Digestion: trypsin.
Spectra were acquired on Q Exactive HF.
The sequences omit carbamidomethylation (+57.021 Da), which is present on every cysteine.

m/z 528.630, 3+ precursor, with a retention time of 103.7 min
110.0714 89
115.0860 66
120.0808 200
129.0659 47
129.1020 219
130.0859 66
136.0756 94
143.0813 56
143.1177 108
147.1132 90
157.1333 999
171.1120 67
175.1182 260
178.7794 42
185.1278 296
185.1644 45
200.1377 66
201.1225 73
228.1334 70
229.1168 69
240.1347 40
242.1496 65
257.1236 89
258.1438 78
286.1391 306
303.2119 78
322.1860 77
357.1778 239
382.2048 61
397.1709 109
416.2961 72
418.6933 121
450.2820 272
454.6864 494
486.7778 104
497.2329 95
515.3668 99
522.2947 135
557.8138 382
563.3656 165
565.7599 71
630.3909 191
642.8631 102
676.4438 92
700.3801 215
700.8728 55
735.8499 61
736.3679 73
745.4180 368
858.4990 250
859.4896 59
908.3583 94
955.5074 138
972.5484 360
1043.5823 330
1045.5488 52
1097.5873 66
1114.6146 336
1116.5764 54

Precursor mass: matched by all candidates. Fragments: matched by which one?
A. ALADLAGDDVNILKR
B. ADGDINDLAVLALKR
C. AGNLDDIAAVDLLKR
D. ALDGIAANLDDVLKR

Selected: D, ALDGIAANLDDVLKR.

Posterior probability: 99%
Peak annotations: 115.0860: internal AA-CO, 143.0813: internal AA, 143.1177: internal GI-CO, 157.1333: a(2), 171.1120: internal GI, 175.1182: y(1), 185.1278: b(2), 200.1377: y(3)-NH3^2, 201.1225: internal LD-CO, 228.1334: internal NL, 229.1168: internal LD, 242.1496: internal GIA, 257.1236: internal AAN, 286.1391: internal LDG, 303.2119: y(2), 357.1778: b(4), 416.2961: y(3), 486.7778: y(8)^2, 515.3668: y(4), 522.2947: y(9)^2, 557.8138: y(10)^2, 630.3909: y(5), 642.8631: y(12)^2, 700.3801: y(13)^2, 745.4180: y(6), 858.4990: y(7), 955.5074: y(8)-NH3, 972.5484: y(8), 1043.5823: y(9), 1097.5873: y(10)-NH3, 1114.6146: y(10)